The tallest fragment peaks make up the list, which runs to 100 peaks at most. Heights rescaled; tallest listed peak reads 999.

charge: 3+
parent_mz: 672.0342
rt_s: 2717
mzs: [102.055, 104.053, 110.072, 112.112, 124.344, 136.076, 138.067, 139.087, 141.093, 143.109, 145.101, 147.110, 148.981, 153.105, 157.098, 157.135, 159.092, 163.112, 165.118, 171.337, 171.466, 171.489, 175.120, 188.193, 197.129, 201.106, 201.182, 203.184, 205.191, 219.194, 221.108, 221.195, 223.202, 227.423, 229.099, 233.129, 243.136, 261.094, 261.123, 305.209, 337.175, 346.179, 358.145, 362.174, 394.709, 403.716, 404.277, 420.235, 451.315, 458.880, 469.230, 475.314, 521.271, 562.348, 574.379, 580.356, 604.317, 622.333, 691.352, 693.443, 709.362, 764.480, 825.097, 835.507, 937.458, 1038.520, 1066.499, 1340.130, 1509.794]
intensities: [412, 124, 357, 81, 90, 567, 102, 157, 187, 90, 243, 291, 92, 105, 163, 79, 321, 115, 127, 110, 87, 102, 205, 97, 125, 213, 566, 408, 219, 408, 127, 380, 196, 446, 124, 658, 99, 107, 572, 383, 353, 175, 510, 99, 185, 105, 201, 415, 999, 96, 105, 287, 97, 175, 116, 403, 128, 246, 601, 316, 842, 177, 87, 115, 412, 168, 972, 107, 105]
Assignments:
451.315  y1
580.356  y2
693.443  y3
764.480  y4
835.507  y5
420.235  b1
622.333  b3
709.362  b4
937.458  b6
1066.499  b7
562.348  y2-H2O
604.317  b3-H2O
691.352  b4-H2O
102.055  imm E
104.053  imm M
305.209  intact tag
Sequences that fit:
- (itraq8)-DTTSPMELAALEK(itraq8) (high)
Molecular formula: C73[13C]14H148N20[15N]2O29S
Monoisotopic mass: 2013.0914 Da
Precursor error: -5.3 ppm
Share of listed intensity explained: 37%
Backbone bonds with an ion: 10 of 12
Protein: Phosphofurin acidic cluster sorting protein 1 (PACS1, A0A8C2R5D6)
Location: 427-439
Taxon: Capra hircus
Measured neutral mass: 2013.081 Da

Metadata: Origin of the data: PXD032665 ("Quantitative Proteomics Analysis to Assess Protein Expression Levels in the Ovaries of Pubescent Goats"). Source species: Capra hircus. Experimental condition: strain: Anhui white goat; material: ovary; itraq mix: prepubertal and pubertal ovaries. The protease used was trypsin. Instrument of acquisition: Q Exactive HF.